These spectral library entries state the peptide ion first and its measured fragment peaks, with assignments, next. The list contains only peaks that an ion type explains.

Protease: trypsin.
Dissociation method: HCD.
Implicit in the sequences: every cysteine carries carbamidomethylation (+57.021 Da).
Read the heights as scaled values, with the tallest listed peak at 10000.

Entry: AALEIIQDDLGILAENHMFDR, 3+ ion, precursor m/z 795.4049
175.120 ... 3909 "y_1+"
256.166 ... 3200 "b_3+"
314.173 ... 1209 "internal ALE"
356.218 ... 2060 "internal LEI"
357.215 ... 1651 "a_4+"
359.121 ... 1813 "internal QDD"
385.209 ... 6466 "b_4+"
401.165 ... 1545 "internal DDLG"
437.216 ... 1748 "y_3+"
472.203 ... 1801 "internal IQDD"
498.293 ... 1820 "b_5+"
568.251 ... 1634 "y_4+"
819.361 ... 1536 "y_6+"
878.916 ... 1890 "y_15-NH3++"
943.958 ... 1933 "y_16++"
948.397 ... 2953 "y_7+"
1019.438 ... 6524 "y_8+"
1132.518 ... 10000 "y_9+"
1302.619 ... 6111 "y_11+"
Conf.: very strong

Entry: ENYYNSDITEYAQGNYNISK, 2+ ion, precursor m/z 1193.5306
202.084 ... 1926 "internal NS"
226.083 ... 2053 "b_2-H2O+"
234.145 ... 3665 "y_2+"
244.095 ... 6870 "b_2+"
278.114 ... 4185 "internal NY"
347.227 ... 1588 "y_3+"
389.147 ... 5649 "b_3-H2O+"
407.156 ... 7148 "b_3+"
430.195 ... 1962 "internal NSDI"
441.182 ... 1554 "internal NYY"
461.273 ... 2678 "y_4+"
570.216 ... 1403 "b_4+"
624.338 ... 2006 "y_5+"
738.381 ... 1969 "y_6+"
795.402 ... 9619 "y_7+"
906.433 ... 3960 "y_8-NH3+"
923.453 ... 4011 "y_8+"
994.504 ... 7891 "y_9+"
1157.565 ... 6528 "y_10+"
1286.600 ... 5161 "y_11+"
1387.653 ... 10000 "y_12+"
1500.757 ... 3337 "y_13+"
1702.805 ... 3755 "y_15+"
1816.867 ... 1881 "y_16+"
Conf.: very strong

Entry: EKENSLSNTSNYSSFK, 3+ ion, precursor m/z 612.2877
230.150 ... 7198 "a_2+"
240.135 ... 5012 "b_2-H2O+"
294.184 ... 3121 "y_2+"
359.193 ... 4971 "a_3+"
381.214 ... 4259 "y_3+"
468.245 ... 5749 "y_4+"
483.216 ... 10000 "b_4-H2O+"
493.231 ... 2940 "b_9-H2O++"
570.251 ... 3222 "b_5-H2O+"
631.300 ... 6971 "y_5+"
745.355 ... 5708 "y_6+"
832.391 ... 8798 "y_7+"
933.431 ... 4506 "y_8+"
1030.456 ... 2920 "y_9-NH3+"
1134.515 ... 2772 "y_10+"
Conf.: very strong

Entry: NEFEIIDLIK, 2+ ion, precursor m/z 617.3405
129.103 ... 6165 "y_1-H2O+"
147.113 ... 2109 "y_1+"
216.098 ... 10000 "a_2+"
226.083 ... 6220 "b_2-H2O+"
229.120 ... 2629 "internal ID"
244.093 ... 5926 "b_2+"
342.203 ... 4919 "internal IID"
391.163 ... 2056 "b_3+"
488.309 ... 2134 "y_4+"
601.392 ... 4658 "y_5+"
714.476 ... 4158 "y_6+"
843.522 ... 4858 "y_7+"
990.593 ... 7560 "y_8+"
Conf.: very strong

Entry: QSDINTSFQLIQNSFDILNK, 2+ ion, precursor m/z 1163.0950
216.098 ... 4561 "b_2+"
261.157 ... 6316 "y_2+"
331.125 ... 7432 "b_3+"
374.243 ... 10000 "y_3+"
950.496 ... 7259 "y_8+"
1078.553 ... 7096 "y_9+"
1191.640 ... 9258 "y_10+"
1666.893 ... 5845 "y_14+"
1767.916 ... 5737 "y_15+"
Conf.: very strong